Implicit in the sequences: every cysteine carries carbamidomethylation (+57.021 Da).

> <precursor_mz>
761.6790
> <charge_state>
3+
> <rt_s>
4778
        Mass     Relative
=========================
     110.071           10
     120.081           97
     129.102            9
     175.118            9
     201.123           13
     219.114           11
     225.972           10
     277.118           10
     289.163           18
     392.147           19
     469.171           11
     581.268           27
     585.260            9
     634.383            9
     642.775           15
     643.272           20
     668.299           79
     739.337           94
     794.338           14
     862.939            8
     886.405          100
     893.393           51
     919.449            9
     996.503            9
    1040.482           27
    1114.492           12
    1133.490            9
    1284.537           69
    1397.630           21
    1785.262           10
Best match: SDEHPLDVFEDIFASYENR
Chance of being right: 99%
Alternatives: none close
PTMs: none
Formula: C101H143N25O36
Error: +1.1 ppm
Backbone bonds with an ion: 12 of 18
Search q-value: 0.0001
Precursor neutral mass: 2282.015 Da
Residues whose order the peaks leave open: S1-H4, P5-D7, Y16-E17
Peak labels: 110.071 imm. H | 120.081 imm. F | 175.118 y1 | 219.114 int. FA | 277.118 int. FE | 289.163 y2 | 392.147 int. FED | 469.171 b4 | 581.268 y4 | 585.260 b10^2 | 642.775 b11^2 | 643.272 b11^2+i | 668.299 y5 | 739.337 y6 | 794.338 b7 | 886.405 y7 | 893.393 b8 | 1040.482 b9 | 1284.537 b11 | 1397.630 b12

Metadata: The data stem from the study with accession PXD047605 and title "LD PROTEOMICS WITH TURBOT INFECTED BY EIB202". The sample derives from Scophthalmus maximus. Turbot were injected intraperitoneally with PBS, live Edwardsiella piscicida EIB202, or inactivated EIB202 to test how immune stimulation changes the liver lipid droplet proteome. Liver lipid droplets were isolated 48 hours after injection and analysed by label-free quantitative proteomics. The sample: material: liver lipid droplets; time: 48 hours post-injection; treatment: PBS injection (control). Protease for the digest: trypsin. MS instrument: Q Exactive HF | fragmentation: HCD.